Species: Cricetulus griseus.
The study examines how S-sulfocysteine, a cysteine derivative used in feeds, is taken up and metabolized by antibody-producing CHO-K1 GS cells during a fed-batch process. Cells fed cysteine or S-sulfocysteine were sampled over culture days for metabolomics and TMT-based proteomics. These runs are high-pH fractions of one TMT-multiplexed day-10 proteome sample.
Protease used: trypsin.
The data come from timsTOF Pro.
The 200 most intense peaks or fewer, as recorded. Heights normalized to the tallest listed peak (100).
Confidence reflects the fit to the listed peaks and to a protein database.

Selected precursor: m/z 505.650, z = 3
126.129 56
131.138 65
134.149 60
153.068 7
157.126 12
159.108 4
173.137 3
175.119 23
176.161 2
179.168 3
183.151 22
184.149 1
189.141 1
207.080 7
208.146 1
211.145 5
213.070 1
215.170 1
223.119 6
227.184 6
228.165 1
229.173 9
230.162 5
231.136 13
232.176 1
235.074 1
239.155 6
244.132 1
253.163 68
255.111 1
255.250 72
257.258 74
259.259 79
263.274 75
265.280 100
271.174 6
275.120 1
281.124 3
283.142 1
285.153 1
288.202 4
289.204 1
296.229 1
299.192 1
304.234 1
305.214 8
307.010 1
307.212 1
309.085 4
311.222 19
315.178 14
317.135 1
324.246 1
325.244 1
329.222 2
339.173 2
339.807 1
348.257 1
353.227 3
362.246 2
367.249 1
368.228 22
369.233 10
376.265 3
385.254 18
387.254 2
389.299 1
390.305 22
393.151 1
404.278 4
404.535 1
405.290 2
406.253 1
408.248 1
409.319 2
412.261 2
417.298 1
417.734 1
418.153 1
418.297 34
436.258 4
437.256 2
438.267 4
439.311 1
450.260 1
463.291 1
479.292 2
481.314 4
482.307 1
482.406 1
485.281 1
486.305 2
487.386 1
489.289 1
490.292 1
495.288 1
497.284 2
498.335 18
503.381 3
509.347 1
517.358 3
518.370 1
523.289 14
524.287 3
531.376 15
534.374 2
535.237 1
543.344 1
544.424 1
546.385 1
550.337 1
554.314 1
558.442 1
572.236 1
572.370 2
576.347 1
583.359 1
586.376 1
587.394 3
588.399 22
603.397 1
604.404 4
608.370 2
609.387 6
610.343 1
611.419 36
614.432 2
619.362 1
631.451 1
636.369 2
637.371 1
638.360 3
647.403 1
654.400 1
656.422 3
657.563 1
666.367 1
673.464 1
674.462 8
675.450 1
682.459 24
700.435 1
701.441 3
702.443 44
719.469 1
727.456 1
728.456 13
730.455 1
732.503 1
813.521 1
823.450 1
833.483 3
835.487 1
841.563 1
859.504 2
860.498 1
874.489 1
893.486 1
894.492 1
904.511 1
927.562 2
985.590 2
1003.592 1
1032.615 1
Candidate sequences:
  (tmtpro)-LIGNMALLPIR	0.99
Modified residues: a TMTpro tag on the N-terminus | Calculated monoisotopic mass: 1513.9339 Da | Explained intensity: 38% | Measured neutral mass: 1513.928 Da | Residues the ladder does not order: none
Peaks accounted for: reporter (126.129), reporter (131.138), reporter (134.149), y(1) (175.119), y(2)-NH3 (271.174), int(IGN) (285.153), y(2) (288.202), y(2) 13C (289.204), intact tag (305.214), y(3)-NH3 (368.228), y(3)-NH3 13C (369.233), y(3) (385.254), a(1) (390.305), b(1) (418.297), y(4)-NH3 (481.314), y(4) (498.335), a(2) (503.381), b(2) (531.376), b(3) (588.399), y(5) (611.419), y(6) (682.459), b(4) (702.443), b(5) (833.483), b(6) (904.511)